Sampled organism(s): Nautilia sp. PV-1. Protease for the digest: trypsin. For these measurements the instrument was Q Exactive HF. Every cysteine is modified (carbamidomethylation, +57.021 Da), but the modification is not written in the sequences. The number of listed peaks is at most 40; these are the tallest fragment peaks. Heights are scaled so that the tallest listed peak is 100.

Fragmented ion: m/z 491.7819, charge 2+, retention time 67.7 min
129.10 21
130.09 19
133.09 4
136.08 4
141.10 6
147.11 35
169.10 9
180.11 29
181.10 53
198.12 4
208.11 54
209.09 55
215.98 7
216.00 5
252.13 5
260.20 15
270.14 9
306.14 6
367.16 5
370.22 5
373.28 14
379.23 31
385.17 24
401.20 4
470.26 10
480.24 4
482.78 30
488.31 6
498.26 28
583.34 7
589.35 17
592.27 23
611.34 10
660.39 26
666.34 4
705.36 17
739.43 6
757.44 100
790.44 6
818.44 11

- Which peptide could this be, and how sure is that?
  QPPATDLLK
Conf.: 99%
Also possible: n/a

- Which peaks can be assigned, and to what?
  y1-H2O 129.10
y1-NH3 130.09
PA-CO internal 141.10
y1 147.11
PA internal 169.10
a2 198.12
b2-H2O 208.11
b2-NH3 209.09
PAT-H2O internal 252.13
y2 260.20
PAT internal 270.14
b3-NH3 306.14
y7-H2O^2 370.22
y3 373.28
y7^2 379.23
PATD internal 385.17
ATDL internal 401.20
prec-H2O^2 482.78
y4 488.31
PATDL internal 498.26
y5 589.35
b6-H2O 592.27
PATDLL internal 611.34
y6 660.39
b7-H2O 705.36
y7-H2O 739.43
y7 757.44
b8-H2O 818.44

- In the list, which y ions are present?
  y1, y2, y3, y4, y5, y6 and y7.

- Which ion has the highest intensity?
  The ion observed at m/z 757.44 is y7. It represents the last 7 residues (PATDLLK), charge 1+.